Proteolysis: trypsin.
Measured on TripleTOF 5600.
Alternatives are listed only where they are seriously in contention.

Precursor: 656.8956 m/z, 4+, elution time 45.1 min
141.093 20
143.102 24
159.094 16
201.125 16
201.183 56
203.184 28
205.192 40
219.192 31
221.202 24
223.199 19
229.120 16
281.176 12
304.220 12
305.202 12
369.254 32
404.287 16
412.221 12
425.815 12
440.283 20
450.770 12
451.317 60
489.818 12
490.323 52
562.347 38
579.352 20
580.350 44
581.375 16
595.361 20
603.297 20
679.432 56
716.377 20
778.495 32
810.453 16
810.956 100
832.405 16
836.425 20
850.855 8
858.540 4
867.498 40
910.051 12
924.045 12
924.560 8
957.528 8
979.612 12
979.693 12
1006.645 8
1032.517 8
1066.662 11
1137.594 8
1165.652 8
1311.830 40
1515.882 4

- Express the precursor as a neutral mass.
  From (m/z − 1.00728) × 4 we get 2623.553 Da.

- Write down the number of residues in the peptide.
  15 amino acid residues.

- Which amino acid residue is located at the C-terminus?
  Lysine, written K.

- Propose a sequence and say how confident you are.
  1. [+304.2054]-K[+304.2054]LEPISNDDLLVVEK[+304.2054]	99%

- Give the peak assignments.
  b1++ = 369.254, int PISN = 412.221, y1 = 451.317, b3++ = 490.323, y2-H2O = 562.347, y2 = 580.350, y3 = 679.432, y4 = 778.495, b9++ = 810.956, b10++ = 867.498, b11++ = 924.045

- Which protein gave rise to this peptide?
  Myoferlin (MYOF, Q9NZM1), residues 553 to 567.

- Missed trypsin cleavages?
  Yes: after K1 (1 in all).

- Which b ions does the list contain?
  b1, b3, b9, b10 and b11.